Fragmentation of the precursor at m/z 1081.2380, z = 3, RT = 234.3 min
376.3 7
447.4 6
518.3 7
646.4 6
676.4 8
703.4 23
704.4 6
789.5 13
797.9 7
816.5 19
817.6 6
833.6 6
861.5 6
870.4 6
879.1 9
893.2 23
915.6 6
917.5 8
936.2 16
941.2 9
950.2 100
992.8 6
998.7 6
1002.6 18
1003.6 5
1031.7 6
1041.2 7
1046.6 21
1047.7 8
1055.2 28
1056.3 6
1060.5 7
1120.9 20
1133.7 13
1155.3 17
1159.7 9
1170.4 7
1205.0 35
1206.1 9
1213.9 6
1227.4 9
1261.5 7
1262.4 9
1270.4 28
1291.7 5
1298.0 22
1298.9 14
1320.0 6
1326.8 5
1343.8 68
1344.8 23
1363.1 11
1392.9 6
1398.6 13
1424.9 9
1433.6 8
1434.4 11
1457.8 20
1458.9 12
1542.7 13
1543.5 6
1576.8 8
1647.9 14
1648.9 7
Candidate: [TMT6plex]-VEAFLGAELC[Carbamidomethyl]QEAHNPIMSVLGQAAK[TMT6plex] [very strong, 99%]
PTMs: a TMT 6/10/11-plex tag on the N-terminus, carbamidomethylation on C10 and a TMT 6/10/11-plex tag on K26
Calculated monoisotopic mass: 3240.7041 Da
Precursor error: -3.7 ppm
Intensity explained: 75%
Bond coverage: 20 of 25
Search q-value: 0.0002
Species: Rattus norvegicus
Peak identities: 376.3 -> y1; 447.4 -> y2; 518.3 -> y3; 646.4 -> y4; 676.4 -> b4; 703.4 -> y5; 704.4 -> y5 isotope; 789.5 -> b5; 797.9 -> y13++; 816.5 -> y6; 817.6 -> y6 isotope; 833.6 -> y14++; 893.2 -> b14++; 915.6 -> y7; 917.5 -> b7; 941.2 -> b15-H2O++; 950.2 -> b15++; 998.7 -> b16++; 1002.6 -> y8; 1003.6 -> y8 isotope; 1046.6 -> b8; 1047.7 -> b8 isotope; 1055.2 -> b17++; 1120.9 -> b18++; 1133.7 -> y9; 1155.3 -> b19-H2O++; 1159.7 -> b9; 1205.0 -> b20-H2O++; 1213.9 -> b20++; 1227.4 -> y21++; 1270.4 -> b21++; 1291.7 -> a10; 1326.8 -> y11-NH3; 1343.8 -> y11; 1344.8 -> y11 isotope; 1363.1 -> b23++; 1392.9 -> y24++; 1398.6 -> b24++; 1424.9 -> b25-H2O++; 1433.6 -> b25++; 1576.8 -> b12; 1647.9 -> b13 or y14-H2O

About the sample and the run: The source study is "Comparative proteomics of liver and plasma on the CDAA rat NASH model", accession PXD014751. Sample organism: Rattus norvegicus. Liver homogenised, or plasma depleted of six abundant proteins; SDS denaturation, TCEP/iodoacetamide, acetone precipitation, trypsin/LysC digest, TMT labelling, high-pH reversed-phase fractionation into 8 fractions; nanoLC C18 75 cm, Orbitrap Fusion Lumos SPS-MS3. Experimental condition: strain: Han Wistar (RjHan:WI); time: 12 weeks on diet; diet: CDAA and CSAA animals mixed in one TMT plex. The sample was digested using trypsin. Instrument: Orbitrap Fusion Lumos, CID. Fragments were measured at unit resolution, so match them within 0.5 m/z.